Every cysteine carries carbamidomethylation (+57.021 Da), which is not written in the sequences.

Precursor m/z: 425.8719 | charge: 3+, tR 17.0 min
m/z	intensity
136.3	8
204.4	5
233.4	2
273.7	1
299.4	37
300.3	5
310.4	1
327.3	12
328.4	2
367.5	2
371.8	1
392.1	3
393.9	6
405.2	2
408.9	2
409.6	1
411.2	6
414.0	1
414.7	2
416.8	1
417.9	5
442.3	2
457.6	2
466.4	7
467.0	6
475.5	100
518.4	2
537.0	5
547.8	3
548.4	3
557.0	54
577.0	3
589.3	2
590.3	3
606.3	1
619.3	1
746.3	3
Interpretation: YYDTNTGKEGK (confidence 90%)
PTMs: none | Molecular formula: C55H82N14O21 | Share of listed intensity explained: 75% | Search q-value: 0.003 | From protein: Olfactomedin-4 (OLFM4, Q6UX06) | Residues: 456-466 | Organism: Homo sapiens | Precursor neutral mass: 1274.594 Da
What each peak is: 204.4 (y2); 299.4 (a2); 327.3 (b2); 417.9 (y8++); 466.4 (y9-H2O++); 475.5 (y9++); 537.0 (b9++); 557.0 (y10++)

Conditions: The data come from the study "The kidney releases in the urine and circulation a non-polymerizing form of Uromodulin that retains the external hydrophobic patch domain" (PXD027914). The origin of the sample is Homo sapiens. Sample conditions: method: Orbitrap Fusion Lumos, chymotrypsin digest, CID. The protease used was chymotrypsin. Ions fragmented via CID. Fragment masses are of low resolution, good to about 0.5 m/z.